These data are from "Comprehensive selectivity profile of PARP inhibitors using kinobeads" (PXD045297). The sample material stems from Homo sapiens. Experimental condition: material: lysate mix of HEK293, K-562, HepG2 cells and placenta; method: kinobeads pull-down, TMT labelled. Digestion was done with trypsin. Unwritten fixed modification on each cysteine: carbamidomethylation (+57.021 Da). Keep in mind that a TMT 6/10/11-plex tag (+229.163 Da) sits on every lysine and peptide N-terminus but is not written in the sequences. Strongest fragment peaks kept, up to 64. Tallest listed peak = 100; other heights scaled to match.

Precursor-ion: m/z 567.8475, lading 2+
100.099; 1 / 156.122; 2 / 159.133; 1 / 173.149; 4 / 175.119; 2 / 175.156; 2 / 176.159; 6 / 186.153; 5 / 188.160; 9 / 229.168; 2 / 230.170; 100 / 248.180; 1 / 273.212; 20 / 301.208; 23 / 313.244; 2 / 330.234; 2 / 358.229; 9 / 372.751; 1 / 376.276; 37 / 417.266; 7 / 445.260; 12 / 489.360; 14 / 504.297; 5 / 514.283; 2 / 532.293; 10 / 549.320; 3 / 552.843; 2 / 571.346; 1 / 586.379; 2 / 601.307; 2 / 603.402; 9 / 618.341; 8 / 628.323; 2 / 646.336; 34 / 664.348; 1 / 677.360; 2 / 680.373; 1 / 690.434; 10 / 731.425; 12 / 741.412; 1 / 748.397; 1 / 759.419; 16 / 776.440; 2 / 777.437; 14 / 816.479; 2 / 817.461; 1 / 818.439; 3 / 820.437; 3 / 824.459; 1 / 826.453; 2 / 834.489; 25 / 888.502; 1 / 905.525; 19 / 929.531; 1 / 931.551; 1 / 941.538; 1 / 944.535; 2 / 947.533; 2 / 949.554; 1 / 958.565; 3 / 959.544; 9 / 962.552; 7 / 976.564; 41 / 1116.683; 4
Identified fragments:
  376.276 y1
  489.360 y2
  603.402 y3
  690.434 y4
  834.489 y6
  301.208 b1
  358.229 b2
  445.260 b3
  532.293 b4
  646.336 b5
  759.419 b6
  586.379 y3-NH3
  816.479 y6-H2O
  817.461 y6-NH3
  514.283 b4-H2O
  628.323 b5-H2O
  741.412 b6-H2O
  273.212 a1
  330.234 a2
  417.266 a3
  504.297 a4
  618.341 a5
  731.425 a6
  230.170 cleaved tag
Call: AGSSNLK (99%)
Chemical formula: C43[13C]8H89N11[15N]2O15
Theoretical neutral mass: 1133.6810 Da
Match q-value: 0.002
Peptide ends: one end was not made by the enzyme
Residues the ladder does not order: none